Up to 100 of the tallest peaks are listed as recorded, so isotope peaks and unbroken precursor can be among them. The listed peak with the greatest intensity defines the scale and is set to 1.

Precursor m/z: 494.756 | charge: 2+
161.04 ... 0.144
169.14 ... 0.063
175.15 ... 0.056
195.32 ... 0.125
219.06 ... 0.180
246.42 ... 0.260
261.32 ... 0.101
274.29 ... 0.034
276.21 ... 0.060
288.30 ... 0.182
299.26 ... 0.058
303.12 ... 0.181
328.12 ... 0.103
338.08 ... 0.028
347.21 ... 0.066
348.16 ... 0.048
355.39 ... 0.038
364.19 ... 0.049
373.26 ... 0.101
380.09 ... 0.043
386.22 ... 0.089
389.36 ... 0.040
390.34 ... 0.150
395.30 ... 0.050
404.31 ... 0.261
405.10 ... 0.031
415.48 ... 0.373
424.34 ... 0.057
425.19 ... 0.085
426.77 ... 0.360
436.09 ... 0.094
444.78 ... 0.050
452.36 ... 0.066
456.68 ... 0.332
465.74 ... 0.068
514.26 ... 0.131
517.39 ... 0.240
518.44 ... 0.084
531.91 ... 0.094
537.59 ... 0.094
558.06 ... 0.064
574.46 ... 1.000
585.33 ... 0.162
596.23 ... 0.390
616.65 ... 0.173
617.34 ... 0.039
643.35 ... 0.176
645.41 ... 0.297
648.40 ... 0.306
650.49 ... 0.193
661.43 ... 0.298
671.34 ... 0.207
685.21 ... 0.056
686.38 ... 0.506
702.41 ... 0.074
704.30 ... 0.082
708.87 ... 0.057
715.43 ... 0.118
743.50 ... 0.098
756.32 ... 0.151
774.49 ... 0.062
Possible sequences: {"(+27.99)-ADLSGITGAR": "90%"}
Modified residues: formylation on the N-terminus; Monoisotopic mass: 987.4985 Da; Share of listed intensity explained: 35%; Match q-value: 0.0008; Protein: Alpha-1-antichymotrypsin (SERPINA3, P01011); Species: Homo sapiens
Marked peaks: 574.46 [y6]; 686.38 [b7]; 661.43 [y7]; 404.31 [y4]; 517.39 [y5]; 303.12 [y3]; 585.33 [b6]; 715.43 [a8]; 328.12 [b3]; 743.50 [b8]; 518.44 [y5 13C]; 774.49 [y8]; 175.15 [y1]

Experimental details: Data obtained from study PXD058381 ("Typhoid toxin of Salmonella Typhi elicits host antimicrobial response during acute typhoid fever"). Organism of origin: Homo sapiens. The sample: material: blood plasma, immunodepleted of 14 abundant proteins. Enzyme used for proteolysis: trypsin. For these measurements the instrument was LTQ Orbitrap Elite and fragmentation was done by CID. Fragment masses are of low resolution, good to about 0.5 m/z.